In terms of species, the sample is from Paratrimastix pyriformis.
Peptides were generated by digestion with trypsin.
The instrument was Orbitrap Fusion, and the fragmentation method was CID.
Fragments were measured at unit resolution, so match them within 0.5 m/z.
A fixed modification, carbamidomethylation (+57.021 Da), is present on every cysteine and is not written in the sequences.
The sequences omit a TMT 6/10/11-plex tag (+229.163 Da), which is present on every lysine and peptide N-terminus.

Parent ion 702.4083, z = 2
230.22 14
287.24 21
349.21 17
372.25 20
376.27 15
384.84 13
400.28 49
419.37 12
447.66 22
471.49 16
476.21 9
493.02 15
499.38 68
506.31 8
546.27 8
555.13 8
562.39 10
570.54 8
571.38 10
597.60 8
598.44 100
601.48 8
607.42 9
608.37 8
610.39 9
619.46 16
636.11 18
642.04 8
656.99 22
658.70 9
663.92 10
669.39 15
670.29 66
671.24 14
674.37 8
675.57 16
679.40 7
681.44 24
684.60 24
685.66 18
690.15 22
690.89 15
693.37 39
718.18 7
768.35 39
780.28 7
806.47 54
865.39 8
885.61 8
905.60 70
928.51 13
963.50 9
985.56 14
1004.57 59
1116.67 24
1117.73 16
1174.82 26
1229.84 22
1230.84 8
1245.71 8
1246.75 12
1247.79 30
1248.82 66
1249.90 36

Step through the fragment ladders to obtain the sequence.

The precursor at m/z 702.4083 with charge 2+ has a neutral mass of 1402.802 Da.

The y ions, taken from the C-terminus, build up from water plus a proton (19.018):
y? 419.37: +400.35 = a gap of unknown composition
y? 476.21: +56.84 = G
y? 806.47: +330.26 = a gap of unknown composition
y? 905.60: +99.13 = V
y? 1004.57: +98.97 = V
Mass difference, last y ion to MH+: 399.24 = a gap, perhaps A + V, or G + L/I, after taking off the terminal +229.16

Start at 1.007 (a proton) and follow the b series from the N-terminus:
b1 287.24: +286.23 = G with the terminal +229.16
b2 400.28: +113.04 = L/I
b3 499.38: +99.10 = V
b4 598.44: +99.06 = V
b? 928.51: +330.07 = a gap of unknown composition
b? 985.56: +57.05 = G
b? 1116.67: +131.11 = M
b? 1229.84: +113.17 = L/I
Step from the final b ion to the whole peptide (MH+ - H2O): 155.96 = R

From these steps alone: GLVV{330.07}GMLR. L is written for L/I.

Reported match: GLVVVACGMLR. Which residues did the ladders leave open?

VAC(cam) weighs 330.136, for the gap of 330.07.
Whole peptide: calculated 1402.799 Da, measured 1402.802.

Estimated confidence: 99%
Assignments:
287.24 b1
372.25 a2
400.28 b2
419.37 y3
471.49 a3
476.21 y4
499.38 b3
570.54 a4
598.44 b4
679.40 b5-H2O
693.37 precursor-H2O++
806.47 y7
905.60 y8
928.51 b7
985.56 b8
1004.57 y9
1116.67 b9
1229.84 b10
1230.84 b10 isotope